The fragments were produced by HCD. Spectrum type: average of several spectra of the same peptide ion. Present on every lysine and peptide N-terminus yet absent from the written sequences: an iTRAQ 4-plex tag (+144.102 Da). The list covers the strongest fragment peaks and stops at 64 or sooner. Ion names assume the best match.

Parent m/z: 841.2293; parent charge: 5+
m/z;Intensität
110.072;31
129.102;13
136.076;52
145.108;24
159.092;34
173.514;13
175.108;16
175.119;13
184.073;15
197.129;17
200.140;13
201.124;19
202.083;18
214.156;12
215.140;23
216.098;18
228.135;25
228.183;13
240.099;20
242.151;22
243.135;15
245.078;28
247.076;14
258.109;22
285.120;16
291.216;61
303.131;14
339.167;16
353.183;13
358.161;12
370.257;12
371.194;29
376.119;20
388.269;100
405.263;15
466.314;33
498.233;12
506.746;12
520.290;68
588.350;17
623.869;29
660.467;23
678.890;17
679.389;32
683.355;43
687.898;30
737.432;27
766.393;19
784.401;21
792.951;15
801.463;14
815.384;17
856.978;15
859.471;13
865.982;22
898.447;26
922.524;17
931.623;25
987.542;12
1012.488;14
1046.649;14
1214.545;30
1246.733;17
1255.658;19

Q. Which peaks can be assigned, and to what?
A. y2 (388.269) | b3 (520.290) | y1 (291.216) | immonium Y (136.076) | b4 (683.355) | y6²⁺ (466.314) | y10-NH3²⁺ (679.389) | y10²⁺ (687.898) | b9 (1214.545) | internal EIQ (371.194) | y9²⁺ (623.869) | internal DE (245.078) | y11²⁺ (737.432) | b6 (898.447) | y6 (931.623) | internal QV (228.135) | intact tag (145.108) | internal IT (215.140) | y3 (660.467) | internal EQ (258.109) | y13²⁺ (865.982) | internal IQ (242.151) | b5 (784.401) | internal MDE (376.119) | internal EQ-H2O (240.099) | internal SL (201.124) | b5-H2O (766.393) | internal TN (216.098) | internal NS (202.083) | y9 (1246.733) | y14²⁺ (922.524) | y10-H2O²⁺ (678.890) | internal IT-H2O (197.129) | y8²⁺ (588.350) | internal TNS-H2O (285.120) | y13-H2O²⁺ (856.978) | y12-NH3²⁺ (792.951) | internal NS-H2O (184.073) | b2 (405.263) | internal EI (243.135) | y7 (1046.649) | internal MD (247.076) | b7 (1012.488) | internal TNS (303.131) | y12²⁺ (801.463) | internal EIQ-H2O (353.183) | internal QV-CO (200.140) | internal DEI (358.161) | internal IQ-CO (214.156) | y2-H2O (370.257)

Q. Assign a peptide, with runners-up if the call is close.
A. FIDYTNNSDITNSLMDEIQIEQVQAEDGTIKPK
Assignment confidence: near certain, 99%

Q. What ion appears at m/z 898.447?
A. The identity of the m/z 898.447 peak is b6: the first 6 residues (FIDYTN), charge 1+.

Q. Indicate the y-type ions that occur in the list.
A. y1, y2, y3, y6, y7, y8, y9, y10, y11, y12, y13 and y14.

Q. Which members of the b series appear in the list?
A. b2, b3, b4, b5, b6, b7 and b9.